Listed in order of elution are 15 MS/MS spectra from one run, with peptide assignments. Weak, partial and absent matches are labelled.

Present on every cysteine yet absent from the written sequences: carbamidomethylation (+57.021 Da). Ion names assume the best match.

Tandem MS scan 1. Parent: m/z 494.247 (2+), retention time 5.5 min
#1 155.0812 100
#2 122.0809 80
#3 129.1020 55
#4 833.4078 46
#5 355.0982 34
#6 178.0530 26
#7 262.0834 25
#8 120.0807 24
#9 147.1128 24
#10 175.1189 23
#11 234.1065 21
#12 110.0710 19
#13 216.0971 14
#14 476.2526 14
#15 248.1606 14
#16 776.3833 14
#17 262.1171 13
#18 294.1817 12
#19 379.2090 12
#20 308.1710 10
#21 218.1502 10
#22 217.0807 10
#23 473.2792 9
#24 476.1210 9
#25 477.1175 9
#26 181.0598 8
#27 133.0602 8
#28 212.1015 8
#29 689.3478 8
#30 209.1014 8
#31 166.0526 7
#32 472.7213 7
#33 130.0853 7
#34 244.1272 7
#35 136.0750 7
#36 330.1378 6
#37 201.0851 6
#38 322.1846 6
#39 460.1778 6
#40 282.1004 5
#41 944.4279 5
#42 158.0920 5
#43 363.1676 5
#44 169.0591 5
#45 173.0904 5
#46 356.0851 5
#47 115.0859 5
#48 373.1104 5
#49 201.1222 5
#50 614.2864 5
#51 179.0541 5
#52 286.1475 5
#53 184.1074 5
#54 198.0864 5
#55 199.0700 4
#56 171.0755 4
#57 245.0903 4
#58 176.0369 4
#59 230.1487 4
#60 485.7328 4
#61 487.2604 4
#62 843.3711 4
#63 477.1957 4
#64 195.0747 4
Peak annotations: no assignments
First choice: no reliable match

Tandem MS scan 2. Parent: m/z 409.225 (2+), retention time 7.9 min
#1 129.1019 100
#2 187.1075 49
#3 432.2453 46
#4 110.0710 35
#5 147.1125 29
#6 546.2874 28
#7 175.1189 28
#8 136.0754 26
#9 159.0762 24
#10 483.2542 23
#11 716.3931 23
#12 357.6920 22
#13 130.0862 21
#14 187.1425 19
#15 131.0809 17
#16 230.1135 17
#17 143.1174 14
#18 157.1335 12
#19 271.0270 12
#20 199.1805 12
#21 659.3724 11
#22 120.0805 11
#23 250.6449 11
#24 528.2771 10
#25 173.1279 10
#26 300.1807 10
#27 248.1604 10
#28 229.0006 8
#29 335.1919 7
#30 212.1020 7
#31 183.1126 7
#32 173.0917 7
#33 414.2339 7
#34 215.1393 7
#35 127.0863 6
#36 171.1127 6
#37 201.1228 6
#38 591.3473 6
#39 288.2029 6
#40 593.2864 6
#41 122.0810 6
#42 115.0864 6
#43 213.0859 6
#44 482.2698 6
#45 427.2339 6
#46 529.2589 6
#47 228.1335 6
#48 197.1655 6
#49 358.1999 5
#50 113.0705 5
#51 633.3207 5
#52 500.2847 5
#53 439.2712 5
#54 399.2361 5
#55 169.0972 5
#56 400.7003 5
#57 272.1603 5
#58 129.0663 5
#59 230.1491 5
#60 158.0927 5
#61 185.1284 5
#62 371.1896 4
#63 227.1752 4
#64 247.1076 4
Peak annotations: 129.1019 is y1-H2O+, 130.0862 is y1-NH3+, 131.0809 is a2+, 147.1125 is y1+, 159.0762 is b2+, 230.1491 is y2-H2O+, 248.1604 is y2+, 272.1603 is b3+, 335.1919 is y3+, 414.2339 is y4-H2O+, 432.2453 is y4+, 483.2542 is b5+, 528.2771 is y5-H2O+, 529.2589 is y5-NH3+, 546.2874 is y5+, 659.3724 is y6+, 716.3931 is y7+
First choice: TGINPSTK - 98%
Theoretical neutral mass: 816.4341 Da; Intensity explained: 44%; Backbone bonds with an ion: 7 of 7; Residues whose order the peaks leave open: none

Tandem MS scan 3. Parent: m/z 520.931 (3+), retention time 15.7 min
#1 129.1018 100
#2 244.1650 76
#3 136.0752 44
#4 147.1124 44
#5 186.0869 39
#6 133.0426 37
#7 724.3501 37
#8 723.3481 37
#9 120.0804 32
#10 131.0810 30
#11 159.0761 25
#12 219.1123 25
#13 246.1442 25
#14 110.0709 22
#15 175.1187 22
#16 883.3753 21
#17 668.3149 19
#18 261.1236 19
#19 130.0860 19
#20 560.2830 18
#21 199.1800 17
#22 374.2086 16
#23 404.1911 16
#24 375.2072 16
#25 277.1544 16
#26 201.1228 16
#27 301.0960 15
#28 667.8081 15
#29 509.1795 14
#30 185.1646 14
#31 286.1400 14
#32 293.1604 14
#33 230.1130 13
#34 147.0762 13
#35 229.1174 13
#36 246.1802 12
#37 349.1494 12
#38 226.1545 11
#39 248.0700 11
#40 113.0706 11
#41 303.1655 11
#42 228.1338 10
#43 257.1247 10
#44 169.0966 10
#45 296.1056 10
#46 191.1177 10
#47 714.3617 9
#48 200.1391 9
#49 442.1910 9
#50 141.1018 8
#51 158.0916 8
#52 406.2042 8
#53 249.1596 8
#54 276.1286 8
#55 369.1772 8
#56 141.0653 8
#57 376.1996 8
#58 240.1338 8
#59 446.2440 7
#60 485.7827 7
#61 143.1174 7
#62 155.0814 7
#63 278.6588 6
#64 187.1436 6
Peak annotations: no assignments
First choice: none found

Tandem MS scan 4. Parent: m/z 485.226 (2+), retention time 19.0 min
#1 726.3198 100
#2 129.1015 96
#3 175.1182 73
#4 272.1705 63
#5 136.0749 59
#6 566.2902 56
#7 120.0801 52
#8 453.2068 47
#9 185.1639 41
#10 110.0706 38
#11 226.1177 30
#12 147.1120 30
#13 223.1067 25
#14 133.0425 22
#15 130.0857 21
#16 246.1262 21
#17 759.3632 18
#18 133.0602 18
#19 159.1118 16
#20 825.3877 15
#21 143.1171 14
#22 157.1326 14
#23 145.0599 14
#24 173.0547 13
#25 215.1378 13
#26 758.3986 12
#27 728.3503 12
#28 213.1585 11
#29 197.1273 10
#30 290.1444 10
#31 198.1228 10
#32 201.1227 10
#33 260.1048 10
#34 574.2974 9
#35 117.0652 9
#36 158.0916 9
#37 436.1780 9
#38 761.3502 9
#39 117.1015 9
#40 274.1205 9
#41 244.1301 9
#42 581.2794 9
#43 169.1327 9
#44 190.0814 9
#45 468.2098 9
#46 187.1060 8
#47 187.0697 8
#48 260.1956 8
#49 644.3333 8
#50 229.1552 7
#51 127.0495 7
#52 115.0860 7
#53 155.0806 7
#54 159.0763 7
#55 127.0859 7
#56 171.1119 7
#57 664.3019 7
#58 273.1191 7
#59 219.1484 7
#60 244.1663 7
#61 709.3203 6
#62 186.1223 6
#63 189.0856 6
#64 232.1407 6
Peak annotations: 117.0652 is a2+, 127.0495 is b2-H2O+, 133.0425 is imm. C(cam), 136.0749 is imm. Y, 145.0599 is b2+, 158.0916 is y1-NH3+, 175.1182 is y1+, 226.1177 is b3-H2O+, 244.1301 is b3+, 273.1191 is y2-NH3+, 290.1444 is y2+, 436.1780 is y3-NH3+, 453.2068 is y3+, 566.2902 is y4+, 726.3198 is y5+, 825.3877 is y6+
First choice: GSVCIYDR - 95%
Theoretical neutral mass: 968.4386 Da; Intensity explained: 39%; Backbone bonds with an ion: 6 of 7; Residues whose order the peaks leave open: G1-S2

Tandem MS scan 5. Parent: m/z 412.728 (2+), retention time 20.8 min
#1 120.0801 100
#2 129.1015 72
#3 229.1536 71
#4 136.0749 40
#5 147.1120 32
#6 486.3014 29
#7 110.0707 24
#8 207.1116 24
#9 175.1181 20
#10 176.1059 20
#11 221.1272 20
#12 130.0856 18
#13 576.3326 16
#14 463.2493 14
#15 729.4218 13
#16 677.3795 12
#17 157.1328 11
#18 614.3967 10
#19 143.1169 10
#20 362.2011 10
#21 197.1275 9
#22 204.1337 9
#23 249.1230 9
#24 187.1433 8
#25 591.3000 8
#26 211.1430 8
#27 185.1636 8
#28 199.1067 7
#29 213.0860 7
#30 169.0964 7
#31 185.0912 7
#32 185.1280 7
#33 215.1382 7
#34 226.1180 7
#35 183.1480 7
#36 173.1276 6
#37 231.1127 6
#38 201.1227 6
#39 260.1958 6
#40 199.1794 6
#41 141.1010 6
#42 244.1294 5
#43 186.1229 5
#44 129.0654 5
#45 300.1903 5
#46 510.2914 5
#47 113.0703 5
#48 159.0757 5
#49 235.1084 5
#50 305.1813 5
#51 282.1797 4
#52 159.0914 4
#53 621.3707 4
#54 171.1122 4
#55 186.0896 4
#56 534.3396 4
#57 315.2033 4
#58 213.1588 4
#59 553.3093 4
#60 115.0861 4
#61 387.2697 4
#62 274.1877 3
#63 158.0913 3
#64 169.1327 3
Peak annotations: 120.0801 is imm. F, 129.1015 is y1-H2O+, 130.0856 is y1-NH3+, 147.1120 is y1+, 186.1229 is y2-H2O+, 204.1337 is y2+, 221.1272 is a2+, 231.1127 is b2-H2O+, 249.1230 is b2+, 305.1813 is y3+, 362.2011 is b3+, 463.2493 is b4+, 576.3326 is y6+, 677.3795 is y7+
First choice: FTLTGTGK - 95%
Theoretical neutral mass: 823.4440 Da; Intensity explained: 40%; Backbone bonds with an ion: 7 of 7; Residues whose order the peaks leave open: none

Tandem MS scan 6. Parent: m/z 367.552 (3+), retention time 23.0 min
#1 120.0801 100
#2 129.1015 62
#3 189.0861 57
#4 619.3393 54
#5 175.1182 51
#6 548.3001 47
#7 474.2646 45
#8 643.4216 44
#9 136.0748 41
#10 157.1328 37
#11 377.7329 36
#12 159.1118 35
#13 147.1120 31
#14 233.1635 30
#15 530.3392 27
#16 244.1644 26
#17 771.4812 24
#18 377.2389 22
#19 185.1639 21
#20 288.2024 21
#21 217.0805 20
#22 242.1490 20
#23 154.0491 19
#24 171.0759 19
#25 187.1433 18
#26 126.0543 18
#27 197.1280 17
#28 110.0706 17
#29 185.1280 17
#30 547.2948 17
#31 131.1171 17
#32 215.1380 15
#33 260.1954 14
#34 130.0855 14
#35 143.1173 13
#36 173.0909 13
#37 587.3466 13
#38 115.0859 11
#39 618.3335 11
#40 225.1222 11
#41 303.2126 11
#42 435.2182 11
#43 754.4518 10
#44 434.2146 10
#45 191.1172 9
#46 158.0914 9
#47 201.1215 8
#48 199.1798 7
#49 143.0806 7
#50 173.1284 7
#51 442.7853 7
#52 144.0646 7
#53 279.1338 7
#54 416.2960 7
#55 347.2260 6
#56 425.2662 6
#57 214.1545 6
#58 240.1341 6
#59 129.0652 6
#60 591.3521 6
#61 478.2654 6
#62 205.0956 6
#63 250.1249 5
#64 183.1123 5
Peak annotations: 158.0914 is y1-NH3+, 175.1182 is y1+, 189.0861 is a2+, 217.0805 is b2+, 303.2126 is y2+, 377.7329 is y6-NH3++, 416.2960 is y3+, 442.7853 is y7++, 530.3392 is y4+, 643.4216 is y5+, 754.4518 is y6-NH3+, 771.4812 is y6+
First choice: SEIQLNIKR - 99%
Theoretical neutral mass: 1099.6350 Da; Intensity explained: 23%; Backbone bonds with an ion: 7 of 8; Residues whose order the peaks leave open: S1-E2

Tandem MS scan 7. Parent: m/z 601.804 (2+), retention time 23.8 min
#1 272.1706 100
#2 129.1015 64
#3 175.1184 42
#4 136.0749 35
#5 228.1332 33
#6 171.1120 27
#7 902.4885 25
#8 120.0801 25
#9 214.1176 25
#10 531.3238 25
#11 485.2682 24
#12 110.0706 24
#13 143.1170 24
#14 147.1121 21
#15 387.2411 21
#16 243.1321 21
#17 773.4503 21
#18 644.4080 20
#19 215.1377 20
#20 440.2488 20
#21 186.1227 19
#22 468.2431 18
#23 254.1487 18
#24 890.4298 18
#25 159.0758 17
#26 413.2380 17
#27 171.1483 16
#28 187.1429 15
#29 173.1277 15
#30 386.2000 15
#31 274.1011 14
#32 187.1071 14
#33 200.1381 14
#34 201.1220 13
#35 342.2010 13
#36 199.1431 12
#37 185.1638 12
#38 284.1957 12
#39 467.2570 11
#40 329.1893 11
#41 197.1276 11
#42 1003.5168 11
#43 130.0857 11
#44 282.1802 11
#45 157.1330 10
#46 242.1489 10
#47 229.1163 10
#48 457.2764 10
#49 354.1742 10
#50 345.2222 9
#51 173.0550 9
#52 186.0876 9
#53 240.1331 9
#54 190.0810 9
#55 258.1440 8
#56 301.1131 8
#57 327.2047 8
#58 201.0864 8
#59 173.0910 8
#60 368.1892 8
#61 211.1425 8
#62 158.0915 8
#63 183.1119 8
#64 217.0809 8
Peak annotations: 158.0915 is y1-NH3+, 173.0550 is b2+, 175.1184 is y1+, 301.1131 is b3+, 345.2222 is y3+, 531.3238 is y5+, 644.4080 is y6+, 773.4503 is y7+, 902.4885 is y8+
First choice: DGQEEISVAVR - 90%
Theoretical neutral mass: 1201.5939 Da; Intensity explained: 15%; Backbone bonds with an ion: 7 of 10; Residues whose order the peaks leave open: D1-G2, S7-V8, A9-V10

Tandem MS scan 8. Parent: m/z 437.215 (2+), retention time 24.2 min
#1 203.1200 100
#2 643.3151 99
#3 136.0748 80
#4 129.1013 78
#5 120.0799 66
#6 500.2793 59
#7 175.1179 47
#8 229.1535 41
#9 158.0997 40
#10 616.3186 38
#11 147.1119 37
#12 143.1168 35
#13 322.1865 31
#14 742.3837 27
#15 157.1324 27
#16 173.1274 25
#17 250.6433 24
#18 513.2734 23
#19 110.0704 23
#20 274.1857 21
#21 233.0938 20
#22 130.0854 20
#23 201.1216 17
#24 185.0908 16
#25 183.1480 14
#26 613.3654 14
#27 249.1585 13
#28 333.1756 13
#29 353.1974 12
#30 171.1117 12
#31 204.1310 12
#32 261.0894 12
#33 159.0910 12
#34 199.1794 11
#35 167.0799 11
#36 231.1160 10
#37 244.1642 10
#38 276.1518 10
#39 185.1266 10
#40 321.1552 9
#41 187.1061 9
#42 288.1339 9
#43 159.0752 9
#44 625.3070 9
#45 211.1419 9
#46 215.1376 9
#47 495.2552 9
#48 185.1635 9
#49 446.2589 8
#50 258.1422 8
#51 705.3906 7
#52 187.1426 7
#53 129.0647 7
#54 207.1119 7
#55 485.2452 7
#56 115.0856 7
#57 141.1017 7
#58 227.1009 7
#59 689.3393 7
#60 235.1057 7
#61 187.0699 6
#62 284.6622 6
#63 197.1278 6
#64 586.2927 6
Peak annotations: 120.0799 is imm. F, 136.0748 is imm. Y, 175.1179 is y1+, 203.1200 is a2+, 231.1160 is b2+, 258.1422 is internal VGT, 288.1339 is b3+, 321.1552 is y2-NH3+, 485.2452 is y3+, 586.2927 is y4+, 625.3070 is y5-H2O+, 643.3151 is y5+, 742.3837 is y6+
First choice: MVGTFYR - 75%

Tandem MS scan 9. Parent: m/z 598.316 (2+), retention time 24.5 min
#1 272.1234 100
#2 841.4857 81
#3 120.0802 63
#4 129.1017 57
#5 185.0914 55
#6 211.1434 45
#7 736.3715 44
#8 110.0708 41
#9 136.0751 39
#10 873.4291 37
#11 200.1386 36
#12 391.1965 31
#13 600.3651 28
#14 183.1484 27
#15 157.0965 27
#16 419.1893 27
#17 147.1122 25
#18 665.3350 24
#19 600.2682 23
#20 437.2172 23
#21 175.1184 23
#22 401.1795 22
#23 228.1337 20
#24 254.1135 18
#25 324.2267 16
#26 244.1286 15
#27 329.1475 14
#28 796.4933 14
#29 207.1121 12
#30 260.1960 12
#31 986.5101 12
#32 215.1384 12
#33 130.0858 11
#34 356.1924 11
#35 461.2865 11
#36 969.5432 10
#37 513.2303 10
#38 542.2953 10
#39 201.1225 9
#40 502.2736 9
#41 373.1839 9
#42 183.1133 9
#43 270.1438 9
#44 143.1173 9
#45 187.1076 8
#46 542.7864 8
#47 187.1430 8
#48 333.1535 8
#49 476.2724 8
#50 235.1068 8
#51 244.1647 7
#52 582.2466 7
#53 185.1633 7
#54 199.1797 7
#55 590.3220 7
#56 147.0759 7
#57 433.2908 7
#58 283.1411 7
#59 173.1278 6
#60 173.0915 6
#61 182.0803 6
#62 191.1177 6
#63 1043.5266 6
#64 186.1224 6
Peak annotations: no assignments
First choice: unassigned

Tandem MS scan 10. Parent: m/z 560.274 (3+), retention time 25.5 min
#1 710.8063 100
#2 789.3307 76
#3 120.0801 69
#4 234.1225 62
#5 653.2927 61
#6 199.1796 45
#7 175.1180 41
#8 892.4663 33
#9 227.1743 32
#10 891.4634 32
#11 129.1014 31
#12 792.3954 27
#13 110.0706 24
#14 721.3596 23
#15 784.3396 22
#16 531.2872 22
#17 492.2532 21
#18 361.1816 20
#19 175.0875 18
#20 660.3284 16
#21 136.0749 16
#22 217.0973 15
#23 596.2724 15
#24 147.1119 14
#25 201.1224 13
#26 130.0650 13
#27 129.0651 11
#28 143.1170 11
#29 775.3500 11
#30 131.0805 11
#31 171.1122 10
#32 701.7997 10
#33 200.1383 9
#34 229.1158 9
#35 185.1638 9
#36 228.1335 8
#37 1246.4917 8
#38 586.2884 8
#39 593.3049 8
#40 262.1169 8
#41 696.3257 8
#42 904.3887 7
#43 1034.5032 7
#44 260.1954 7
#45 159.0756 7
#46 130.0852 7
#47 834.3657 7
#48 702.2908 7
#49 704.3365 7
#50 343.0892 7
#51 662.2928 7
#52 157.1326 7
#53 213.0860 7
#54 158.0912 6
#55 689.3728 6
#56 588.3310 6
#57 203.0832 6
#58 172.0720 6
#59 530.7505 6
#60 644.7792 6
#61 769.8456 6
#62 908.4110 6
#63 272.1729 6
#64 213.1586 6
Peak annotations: no assignments
First choice: none found

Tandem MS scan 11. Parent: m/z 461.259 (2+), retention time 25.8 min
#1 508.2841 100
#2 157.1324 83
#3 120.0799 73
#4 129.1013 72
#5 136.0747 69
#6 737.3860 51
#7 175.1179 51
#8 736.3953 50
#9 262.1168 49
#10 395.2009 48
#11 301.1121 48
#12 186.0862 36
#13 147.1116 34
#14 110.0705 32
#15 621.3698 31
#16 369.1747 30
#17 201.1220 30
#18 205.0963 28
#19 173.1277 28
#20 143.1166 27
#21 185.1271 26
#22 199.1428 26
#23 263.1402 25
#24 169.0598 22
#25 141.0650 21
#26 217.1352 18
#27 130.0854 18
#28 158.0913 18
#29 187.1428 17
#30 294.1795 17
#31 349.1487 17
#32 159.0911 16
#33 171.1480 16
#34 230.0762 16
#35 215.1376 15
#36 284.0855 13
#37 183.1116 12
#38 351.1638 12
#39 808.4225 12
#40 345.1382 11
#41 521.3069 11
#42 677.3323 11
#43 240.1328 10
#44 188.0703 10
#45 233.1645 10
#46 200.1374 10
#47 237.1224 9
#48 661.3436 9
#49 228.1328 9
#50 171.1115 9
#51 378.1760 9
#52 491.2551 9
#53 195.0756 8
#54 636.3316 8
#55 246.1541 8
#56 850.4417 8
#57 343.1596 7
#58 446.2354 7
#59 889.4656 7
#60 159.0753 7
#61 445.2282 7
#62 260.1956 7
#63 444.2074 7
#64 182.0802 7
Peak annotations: 120.0799 is imm. F, 157.1324 is a2+, 158.0913 is y1-NH3+, 175.1179 is y1+, 185.1271 is b2+, 446.2354 is b4+, 737.3860 is y6+, 808.4225 is y7+
First choice: IANFISTR - 55%; alternatively LATNFDIK - 20%
Another sequence also explains some of the peaks.

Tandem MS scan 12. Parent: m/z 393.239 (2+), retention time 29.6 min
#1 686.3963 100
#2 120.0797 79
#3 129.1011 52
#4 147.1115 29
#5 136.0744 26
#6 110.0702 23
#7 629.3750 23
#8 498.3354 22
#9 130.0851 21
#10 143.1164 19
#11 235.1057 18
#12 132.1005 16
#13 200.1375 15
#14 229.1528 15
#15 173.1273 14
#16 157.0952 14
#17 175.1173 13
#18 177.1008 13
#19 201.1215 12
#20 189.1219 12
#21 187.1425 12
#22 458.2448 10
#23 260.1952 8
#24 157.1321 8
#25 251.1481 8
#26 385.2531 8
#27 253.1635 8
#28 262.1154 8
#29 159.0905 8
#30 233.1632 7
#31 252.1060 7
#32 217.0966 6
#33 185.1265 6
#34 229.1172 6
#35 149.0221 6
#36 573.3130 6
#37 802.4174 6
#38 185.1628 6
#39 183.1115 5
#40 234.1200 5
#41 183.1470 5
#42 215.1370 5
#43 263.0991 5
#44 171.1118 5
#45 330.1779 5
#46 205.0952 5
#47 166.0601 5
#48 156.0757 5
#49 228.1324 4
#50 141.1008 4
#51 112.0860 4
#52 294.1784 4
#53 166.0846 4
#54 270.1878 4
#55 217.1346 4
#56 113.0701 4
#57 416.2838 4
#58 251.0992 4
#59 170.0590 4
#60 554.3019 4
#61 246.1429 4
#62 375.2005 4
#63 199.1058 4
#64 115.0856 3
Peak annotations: no assignments
First choice: none found

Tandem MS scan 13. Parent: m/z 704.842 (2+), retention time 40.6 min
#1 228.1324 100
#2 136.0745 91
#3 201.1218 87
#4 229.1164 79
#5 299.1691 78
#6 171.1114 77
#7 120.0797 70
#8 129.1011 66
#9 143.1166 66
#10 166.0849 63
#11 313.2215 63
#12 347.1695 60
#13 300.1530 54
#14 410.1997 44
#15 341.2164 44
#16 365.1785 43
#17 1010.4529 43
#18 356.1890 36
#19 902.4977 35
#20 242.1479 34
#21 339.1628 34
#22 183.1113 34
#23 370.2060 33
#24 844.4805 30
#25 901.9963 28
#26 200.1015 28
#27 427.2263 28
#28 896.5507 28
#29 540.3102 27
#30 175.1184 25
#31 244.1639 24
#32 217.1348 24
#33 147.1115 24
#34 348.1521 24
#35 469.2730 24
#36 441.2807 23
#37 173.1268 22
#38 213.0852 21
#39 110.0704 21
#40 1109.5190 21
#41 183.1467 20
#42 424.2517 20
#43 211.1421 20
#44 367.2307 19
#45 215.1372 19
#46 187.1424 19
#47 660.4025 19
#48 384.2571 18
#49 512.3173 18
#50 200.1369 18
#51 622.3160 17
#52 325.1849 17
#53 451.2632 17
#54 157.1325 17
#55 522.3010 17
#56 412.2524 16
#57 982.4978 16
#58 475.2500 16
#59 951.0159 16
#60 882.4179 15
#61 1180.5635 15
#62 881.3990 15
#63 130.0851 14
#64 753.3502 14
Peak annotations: no assignments
First choice: no reliable match

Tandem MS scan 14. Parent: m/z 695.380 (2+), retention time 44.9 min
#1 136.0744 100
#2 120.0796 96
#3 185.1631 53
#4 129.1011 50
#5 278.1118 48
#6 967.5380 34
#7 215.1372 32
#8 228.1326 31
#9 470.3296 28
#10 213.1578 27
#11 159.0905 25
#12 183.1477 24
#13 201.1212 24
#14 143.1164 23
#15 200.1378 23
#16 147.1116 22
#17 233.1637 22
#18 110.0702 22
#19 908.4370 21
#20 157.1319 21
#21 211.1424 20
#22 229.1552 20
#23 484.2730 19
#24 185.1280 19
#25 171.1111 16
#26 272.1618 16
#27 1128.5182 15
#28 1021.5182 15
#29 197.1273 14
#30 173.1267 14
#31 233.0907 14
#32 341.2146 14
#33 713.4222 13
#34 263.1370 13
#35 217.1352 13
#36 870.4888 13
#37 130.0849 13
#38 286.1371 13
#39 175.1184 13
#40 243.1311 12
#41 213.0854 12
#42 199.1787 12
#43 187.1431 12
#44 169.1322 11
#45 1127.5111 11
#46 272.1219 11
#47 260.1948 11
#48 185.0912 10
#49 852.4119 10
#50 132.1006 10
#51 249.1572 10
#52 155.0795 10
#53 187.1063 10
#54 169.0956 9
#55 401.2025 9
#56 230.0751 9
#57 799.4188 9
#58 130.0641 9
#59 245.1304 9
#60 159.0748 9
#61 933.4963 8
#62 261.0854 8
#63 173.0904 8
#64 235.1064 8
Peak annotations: no assignments
First choice: no peptide assigned

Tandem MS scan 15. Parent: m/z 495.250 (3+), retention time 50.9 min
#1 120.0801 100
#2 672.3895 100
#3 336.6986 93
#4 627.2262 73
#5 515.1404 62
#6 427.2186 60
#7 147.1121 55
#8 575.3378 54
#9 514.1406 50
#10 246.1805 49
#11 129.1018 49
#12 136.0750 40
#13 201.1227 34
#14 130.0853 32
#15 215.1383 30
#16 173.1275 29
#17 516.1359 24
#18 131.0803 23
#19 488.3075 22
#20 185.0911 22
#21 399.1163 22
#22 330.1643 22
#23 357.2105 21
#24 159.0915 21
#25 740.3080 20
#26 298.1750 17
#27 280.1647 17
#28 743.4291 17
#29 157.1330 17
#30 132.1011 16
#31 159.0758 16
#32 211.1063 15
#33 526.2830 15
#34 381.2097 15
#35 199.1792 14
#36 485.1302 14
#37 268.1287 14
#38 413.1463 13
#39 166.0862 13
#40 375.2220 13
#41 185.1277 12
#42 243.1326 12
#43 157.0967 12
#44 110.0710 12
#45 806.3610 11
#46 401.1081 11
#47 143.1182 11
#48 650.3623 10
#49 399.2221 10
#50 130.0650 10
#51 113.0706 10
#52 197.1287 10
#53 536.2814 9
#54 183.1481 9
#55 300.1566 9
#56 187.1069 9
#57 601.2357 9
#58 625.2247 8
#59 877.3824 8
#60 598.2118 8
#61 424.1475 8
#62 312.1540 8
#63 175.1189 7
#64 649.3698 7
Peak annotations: no assignments
First choice: unidentified

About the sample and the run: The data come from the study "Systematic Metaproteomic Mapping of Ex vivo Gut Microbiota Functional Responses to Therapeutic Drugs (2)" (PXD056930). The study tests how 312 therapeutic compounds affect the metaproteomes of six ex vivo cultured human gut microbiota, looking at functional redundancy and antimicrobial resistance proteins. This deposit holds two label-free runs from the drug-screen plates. Conditions of this sample: organism: human gut metagenome; material: feces (ex vivo cultured gut microbiota). Protease for the digest: trypsin. The spectra come from Orbitrap Exploris 480, and fragmentation was by HCD.